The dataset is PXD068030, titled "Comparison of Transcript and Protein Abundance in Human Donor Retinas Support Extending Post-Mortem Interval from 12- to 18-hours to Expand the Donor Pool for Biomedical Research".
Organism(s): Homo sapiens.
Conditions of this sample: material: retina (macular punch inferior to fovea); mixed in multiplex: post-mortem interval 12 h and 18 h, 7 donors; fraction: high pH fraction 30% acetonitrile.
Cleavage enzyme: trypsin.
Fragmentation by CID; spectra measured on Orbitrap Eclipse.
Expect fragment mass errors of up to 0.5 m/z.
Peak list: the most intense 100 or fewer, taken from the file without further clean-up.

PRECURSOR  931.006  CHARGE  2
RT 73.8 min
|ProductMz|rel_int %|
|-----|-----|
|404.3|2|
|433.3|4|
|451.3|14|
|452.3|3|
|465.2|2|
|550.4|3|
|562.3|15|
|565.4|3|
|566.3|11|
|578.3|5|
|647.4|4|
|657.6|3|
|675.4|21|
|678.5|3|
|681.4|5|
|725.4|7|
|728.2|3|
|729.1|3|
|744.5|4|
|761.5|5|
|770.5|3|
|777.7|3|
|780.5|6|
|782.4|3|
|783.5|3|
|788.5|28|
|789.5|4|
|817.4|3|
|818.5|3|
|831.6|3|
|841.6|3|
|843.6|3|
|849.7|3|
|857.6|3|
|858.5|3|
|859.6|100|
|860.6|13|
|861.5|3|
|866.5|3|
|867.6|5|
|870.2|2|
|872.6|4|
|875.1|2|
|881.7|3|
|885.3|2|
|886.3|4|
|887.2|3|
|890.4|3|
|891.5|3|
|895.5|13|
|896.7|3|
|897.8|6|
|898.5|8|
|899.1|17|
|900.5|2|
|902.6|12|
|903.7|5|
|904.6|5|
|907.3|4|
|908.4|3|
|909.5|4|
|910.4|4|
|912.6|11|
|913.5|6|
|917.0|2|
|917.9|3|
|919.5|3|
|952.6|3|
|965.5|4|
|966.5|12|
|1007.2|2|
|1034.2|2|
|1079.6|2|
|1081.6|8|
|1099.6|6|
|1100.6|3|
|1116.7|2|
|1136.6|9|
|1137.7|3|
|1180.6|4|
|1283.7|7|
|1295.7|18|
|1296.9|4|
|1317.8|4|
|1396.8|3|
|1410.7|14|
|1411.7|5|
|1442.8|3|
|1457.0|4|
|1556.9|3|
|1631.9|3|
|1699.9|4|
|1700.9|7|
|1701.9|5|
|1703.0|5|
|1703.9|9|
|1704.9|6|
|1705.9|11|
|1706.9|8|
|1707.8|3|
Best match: (+304.21)-C(+57.02)LFGLGEVDDK(+304.21) (99%)
Elemental formula: C70[13C]14H135N15[15N]4O25S
Intensity explained: 28%
Source protein: Kelch-like protein 41 (KLHL41, O60662)
Measured neutral mass: 1859.997 Da
Residues whose order the peaks leave open: none
Labelled peaks: y1 451.3 | y2 566.3 | y3 681.4 | y4 780.5 | y5 909.5 | y6 966.5 | y7 1079.6 | y8 1136.6 | y9 1283.7 | y10 1396.8 | b1 465.2 | b2 578.3 | b3 725.4 | b4 782.4 | b5 895.5 | b6 952.6 | b7 1081.6 | b8 1180.6 | b9 1295.7 | b10 1410.7 | y1-H2O 433.3 | a2 550.4 | a5 867.6 | y1 isotope 452.3 | b5 isotope 896.7 | y8 isotope 1137.7 | b10 isotope 1411.7